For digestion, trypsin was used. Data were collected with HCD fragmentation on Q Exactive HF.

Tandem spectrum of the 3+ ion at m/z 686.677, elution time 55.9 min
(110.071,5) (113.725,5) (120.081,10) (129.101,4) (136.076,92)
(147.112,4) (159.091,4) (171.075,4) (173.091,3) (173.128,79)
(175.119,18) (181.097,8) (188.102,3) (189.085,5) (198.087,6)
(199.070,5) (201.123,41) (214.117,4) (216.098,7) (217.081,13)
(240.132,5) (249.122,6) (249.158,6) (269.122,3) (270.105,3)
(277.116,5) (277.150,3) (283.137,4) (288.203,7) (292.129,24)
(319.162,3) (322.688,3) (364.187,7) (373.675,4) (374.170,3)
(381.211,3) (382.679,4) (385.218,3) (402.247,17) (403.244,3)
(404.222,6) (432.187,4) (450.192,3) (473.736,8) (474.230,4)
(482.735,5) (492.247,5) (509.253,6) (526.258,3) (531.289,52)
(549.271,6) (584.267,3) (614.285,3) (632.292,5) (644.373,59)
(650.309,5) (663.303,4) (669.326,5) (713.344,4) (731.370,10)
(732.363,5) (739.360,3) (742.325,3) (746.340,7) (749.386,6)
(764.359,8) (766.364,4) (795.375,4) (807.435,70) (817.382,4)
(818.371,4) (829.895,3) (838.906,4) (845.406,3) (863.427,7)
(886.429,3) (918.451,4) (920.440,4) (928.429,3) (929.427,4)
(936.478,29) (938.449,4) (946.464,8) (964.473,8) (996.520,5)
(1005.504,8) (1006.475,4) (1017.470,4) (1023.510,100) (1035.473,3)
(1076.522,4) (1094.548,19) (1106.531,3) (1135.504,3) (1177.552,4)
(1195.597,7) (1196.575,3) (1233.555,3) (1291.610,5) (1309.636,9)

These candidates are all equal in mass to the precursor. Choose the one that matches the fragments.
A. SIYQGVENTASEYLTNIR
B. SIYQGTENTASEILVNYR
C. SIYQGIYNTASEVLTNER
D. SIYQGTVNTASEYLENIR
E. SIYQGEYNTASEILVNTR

The answer is SIYQGTVNTASEYLENIR, option D. Looking at matched b and y ions, we get 7 for A, 6 for B, 5 for C, 21 for D and 5 for E.

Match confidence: high
Peak identities: 136.076 is imm(Y) | 173.091 is int(TA) | 173.128 is a_2 | 175.119 is y_1 | 188.102 is int(NT-CO) | 189.085 is int(SE-CO) | 198.087 is int(NT-H2O) | 199.070 is int(SE-H2O) | 201.123 is b_2 | 214.117 is int(VN) | 216.098 is int(NT) | 217.081 is int(SE) | 288.203 is y_2 | 292.129 is int(YQ) | 322.688 is y_5^2 | 364.187 is b_3 | 374.170 is int(NTAS) | 385.218 is y_3-NH3 | 402.247 is y_3 | 404.222 is y_6^2 | 474.230 is b_4-H2O | 492.247 is b_4 | 531.289 is y_4 | 549.271 is b_5 | 644.373 is y_5 | 650.309 is b_6 | 731.370 is b_7-H2O | 732.363 is b_7-NH3 | 749.386 is b_7 | 807.435 is y_6 | 863.427 is b_8 | 920.440 is y_16-H2O^2 | 936.478 is y_7 | 946.464 is b_9-H2O | 964.473 is b_9 | 1005.504 is y_8-H2O | 1006.475 is y_8-NH3 | 1023.510 is y_8 | 1094.548 is y_9 | 1195.597 is y_10 | 1309.636 is y_11